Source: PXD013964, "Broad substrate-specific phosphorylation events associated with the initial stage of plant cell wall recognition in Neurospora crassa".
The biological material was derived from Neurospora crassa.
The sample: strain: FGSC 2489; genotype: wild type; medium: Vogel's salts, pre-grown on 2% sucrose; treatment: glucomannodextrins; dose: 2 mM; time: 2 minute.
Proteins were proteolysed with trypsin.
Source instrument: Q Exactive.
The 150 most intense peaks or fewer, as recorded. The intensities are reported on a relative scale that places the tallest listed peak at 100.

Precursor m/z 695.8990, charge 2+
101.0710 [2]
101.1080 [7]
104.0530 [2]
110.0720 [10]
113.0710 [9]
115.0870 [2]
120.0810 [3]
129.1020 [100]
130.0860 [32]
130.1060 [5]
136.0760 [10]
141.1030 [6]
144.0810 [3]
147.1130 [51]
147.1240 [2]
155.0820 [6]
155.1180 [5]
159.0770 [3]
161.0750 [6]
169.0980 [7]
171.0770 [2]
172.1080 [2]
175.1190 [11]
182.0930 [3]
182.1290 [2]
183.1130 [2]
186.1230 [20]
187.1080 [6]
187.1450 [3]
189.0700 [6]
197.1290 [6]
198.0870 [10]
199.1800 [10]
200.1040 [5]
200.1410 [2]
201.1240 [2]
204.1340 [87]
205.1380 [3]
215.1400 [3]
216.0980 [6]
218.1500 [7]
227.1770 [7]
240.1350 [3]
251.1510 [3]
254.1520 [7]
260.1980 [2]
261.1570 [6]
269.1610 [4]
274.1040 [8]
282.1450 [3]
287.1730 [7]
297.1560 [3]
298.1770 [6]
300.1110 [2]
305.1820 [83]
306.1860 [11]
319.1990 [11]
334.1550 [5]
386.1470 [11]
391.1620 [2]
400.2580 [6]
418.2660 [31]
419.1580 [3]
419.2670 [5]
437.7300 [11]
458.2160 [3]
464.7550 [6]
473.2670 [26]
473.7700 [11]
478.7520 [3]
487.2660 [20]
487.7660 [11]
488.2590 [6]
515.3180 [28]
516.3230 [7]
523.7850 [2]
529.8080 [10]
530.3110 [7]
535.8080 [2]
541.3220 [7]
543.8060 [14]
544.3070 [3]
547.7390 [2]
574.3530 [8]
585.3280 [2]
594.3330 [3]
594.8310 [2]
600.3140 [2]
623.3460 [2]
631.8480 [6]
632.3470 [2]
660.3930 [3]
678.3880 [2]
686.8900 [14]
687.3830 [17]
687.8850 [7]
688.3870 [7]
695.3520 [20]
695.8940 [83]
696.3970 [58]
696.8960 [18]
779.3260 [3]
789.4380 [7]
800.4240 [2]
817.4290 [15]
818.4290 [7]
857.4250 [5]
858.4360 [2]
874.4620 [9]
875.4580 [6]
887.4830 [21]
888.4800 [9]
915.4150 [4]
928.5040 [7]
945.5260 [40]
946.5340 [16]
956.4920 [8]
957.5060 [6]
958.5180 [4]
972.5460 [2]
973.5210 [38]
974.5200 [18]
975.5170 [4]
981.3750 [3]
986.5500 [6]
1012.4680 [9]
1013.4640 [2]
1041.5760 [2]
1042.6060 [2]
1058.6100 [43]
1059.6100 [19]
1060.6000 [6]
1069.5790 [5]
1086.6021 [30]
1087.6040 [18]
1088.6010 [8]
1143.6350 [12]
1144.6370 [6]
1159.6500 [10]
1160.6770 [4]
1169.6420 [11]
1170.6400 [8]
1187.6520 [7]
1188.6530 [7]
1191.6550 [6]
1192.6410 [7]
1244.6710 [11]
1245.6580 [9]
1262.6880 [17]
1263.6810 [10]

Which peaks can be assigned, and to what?
129.1020 [y1-H2O]; 204.1340 [y2]; 305.1820 [y3]; 695.8940 [precursor^2]; 696.3970 [precursor^2 13C]; 147.1130 [y1]; 1058.6100 [a10]; 945.5260 [a9]; 973.5210 [b9]; 130.0860 [y1-NH3]; 418.2660 [y4]; 1086.6021 [b10]; 186.1230 [y2-H2O]; 487.2660 [b9^2]; 1059.6100 [a10 13C]; 696.8960 [precursor^2 13C2]; 974.5200 [b9 13C]; 1087.6040 [b10 13C]; 1262.6880 [y12]; 687.3830 [precursor-NH3^2]; 946.5340 [a9 13C]; 817.4290 [b7]; 543.8060 [b10^2]; 686.8900 [precursor-H2O^2]; 1169.6420 [b11-H2O]; 437.7300 [b8^2]; 1244.6710 [b12]; 306.1860 [y3 13C]; 487.7660 [b9^2 13C]; 1263.6810 [y12 13C]; 874.4620 [b8]; 1245.6580 [y12-NH3]; 1088.6010 [b10 13C2]; 574.3530 [y6]; 956.4920 [b9-NH3]; 1170.6400 [b11-H2O 13C]; 688.3870 [precursor-NH3^2 13C2]; 1188.6530 [b11 13C]; 541.3220 [b5]; 818.4290 [b7 13C]; 287.1730 [y3-H2O]; 789.4380 [a7]; 254.1520 [b3-NH3]; 687.8850 [precursor-NH3^2 13C]; 101.1080 [a1]; 1187.6520 [b11]; 631.8480 [y12^2]; 875.4580 [b8 13C]; 1191.6550 [y11]; 197.1290 [int LT-H2O]; 187.1080 [y2-NH3]; 400.2580 [y4-H2O]; 857.4250 [b8-NH3]; 1069.5790 [b10-NH3]; 130.1060 [y1-H2O 13C]; 419.2670 [y4 13C]; 975.5170 [b9 13C2]; 187.1450 [int LT-CO]; 120.0810 [immonium F]; 205.1380 [y2 13C]; 594.3330 [b11^2]; 478.7520 [b9-NH3^2]; 215.1400 [int LT]; 544.3070 [b10^2 13C]; 159.0770 [int TG]; 182.1290 [b2-H2O]; 585.3280 [b11-H2O^2]; 858.4360 [b8-NH3 13C]; 200.1410 [b2]; 632.3470 [y12^2 13C]; 594.8310 [b11^2 13C]; 183.1130 [b2-NH3]

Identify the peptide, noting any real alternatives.
KAANRFEGVLTGK
ID confidence: fairly confident, 90%

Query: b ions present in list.
b2, b5, b7, b8, b9, b10, b11 and b12.

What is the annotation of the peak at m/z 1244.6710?
The signal at m/z 1244.6710 corresponds to b12, namely the first 12 residues (KAANRFEGVLTG), charge 1+.

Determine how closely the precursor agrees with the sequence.
theoretical_mz=695.8937; error=+7.6 ppm.

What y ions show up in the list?
y1, y2, y3, y4, y6, y11 and y12.